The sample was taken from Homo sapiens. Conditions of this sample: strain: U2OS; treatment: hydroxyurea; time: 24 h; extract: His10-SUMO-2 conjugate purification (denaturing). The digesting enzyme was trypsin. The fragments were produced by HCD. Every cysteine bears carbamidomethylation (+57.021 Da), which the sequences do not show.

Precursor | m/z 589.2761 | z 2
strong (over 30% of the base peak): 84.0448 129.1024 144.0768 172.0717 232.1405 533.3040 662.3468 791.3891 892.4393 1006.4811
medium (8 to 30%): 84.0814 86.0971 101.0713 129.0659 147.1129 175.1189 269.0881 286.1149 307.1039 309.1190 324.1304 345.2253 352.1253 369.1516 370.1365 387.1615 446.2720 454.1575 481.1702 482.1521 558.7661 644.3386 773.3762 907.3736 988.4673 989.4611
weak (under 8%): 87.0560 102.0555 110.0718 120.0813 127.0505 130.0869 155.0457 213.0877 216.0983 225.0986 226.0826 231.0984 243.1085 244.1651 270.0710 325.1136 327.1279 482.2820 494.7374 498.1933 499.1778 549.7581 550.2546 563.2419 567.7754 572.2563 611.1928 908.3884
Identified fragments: [(84.0448, "imm(E-H2O)"), (86.0971, "imm(L/I)"), (87.0560, "imm(N)"), (101.0713, "imm(Q)"), (102.0555, "imm(E)"), (144.0768, "a1"), (172.0717, "b1"), (175.1189, "y1"), (213.0877, "internal TE-H2O"), (216.0983, "internal NT"), (231.0984, "internal TE"), (232.1405, "y2"), (269.0881, "b2-NH3"), (286.1149, "b2"), (345.2253, "y3"), (369.1516, "b3-H2O"), (370.1365, "b3-NH3"), (387.1615, "b3"), (446.2720, "y4"), (494.7374, "y9-H2O²⁺"), (498.1933, "b4-H2O"), (499.1778, "b4-NH3"), (533.3040, "y5"), (644.3386, "y6-H2O"), (662.3468, "y6"), (773.3762, "y7-H2O"), (791.3891, "y7"), (892.4393, "y8"), (988.4673, "y9-H2O"), (989.4611, "y9-NH3"), (1006.4811, "y9")]
Possible identities:
1) [+43.0058]-QNTEESTIGR (0.99)
Calculated monoisotopic mass: 1176.5371 Da
Precursor mass error: +0.5 ppm
Matched intensity: 75%
Cleavages seen: 9 of 9
Source protein: Zinc transporter ZIP10 (SLC39A10, Q9ULF5)
Protein's organism: Homo sapiens
Measured neutral mass: 1176.538 Da